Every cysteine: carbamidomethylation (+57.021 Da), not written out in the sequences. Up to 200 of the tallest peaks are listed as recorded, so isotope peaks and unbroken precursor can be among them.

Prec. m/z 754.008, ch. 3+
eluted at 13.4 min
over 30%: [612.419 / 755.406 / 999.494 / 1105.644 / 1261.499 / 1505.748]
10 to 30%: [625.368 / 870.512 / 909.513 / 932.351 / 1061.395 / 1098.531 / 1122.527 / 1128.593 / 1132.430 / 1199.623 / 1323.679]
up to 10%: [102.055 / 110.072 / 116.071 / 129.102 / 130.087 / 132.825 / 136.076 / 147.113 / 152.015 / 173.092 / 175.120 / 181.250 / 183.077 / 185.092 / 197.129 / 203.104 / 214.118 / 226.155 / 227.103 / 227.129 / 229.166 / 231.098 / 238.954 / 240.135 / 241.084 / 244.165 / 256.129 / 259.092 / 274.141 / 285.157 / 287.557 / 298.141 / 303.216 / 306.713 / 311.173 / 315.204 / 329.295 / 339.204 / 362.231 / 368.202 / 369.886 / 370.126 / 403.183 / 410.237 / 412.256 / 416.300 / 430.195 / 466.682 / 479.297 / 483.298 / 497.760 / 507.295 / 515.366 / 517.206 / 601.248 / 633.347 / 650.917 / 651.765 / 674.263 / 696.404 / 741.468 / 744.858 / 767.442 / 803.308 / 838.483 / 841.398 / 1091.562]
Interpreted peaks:
- y1 +K, 147.11
- y5, 612.42
- y5^2+, 306.71
- y9, 1128.59
- y10 +A, 1199.62
- b4, 430.20
- b6 +DE, 674.26
- b7 +E, 803.31
- b8 +E, 932.35
- b8^2+, 466.68
- b9 +E, 1061.40
- b10 +A, 1132.43
- y1-H2O, 129.10
- y1-NH3, 130.09
- y6-H2O^2+, 362.23
- b3-NH3, 298.14
- E immonium, 102.06
Leading candidate: KADDDEEEEAEEEEPVIK[+27.9949]K
P(correct): 35%
Could also be: KADDDEEEEAEEEEPVIKK[+27.9949] (prob. 5%)

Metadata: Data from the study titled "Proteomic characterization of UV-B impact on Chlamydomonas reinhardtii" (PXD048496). In terms of species, the sample is from Chlamydomonas reinhardtii. Sample conditions: material: cells, membrane-enriched pellet; treatment: control (UV-B blocked); time: 16 h; medium: High Salt Medium. The peptides result from digestion with trypsin. The experiment used Q Exactive HF as its mass spectrometer.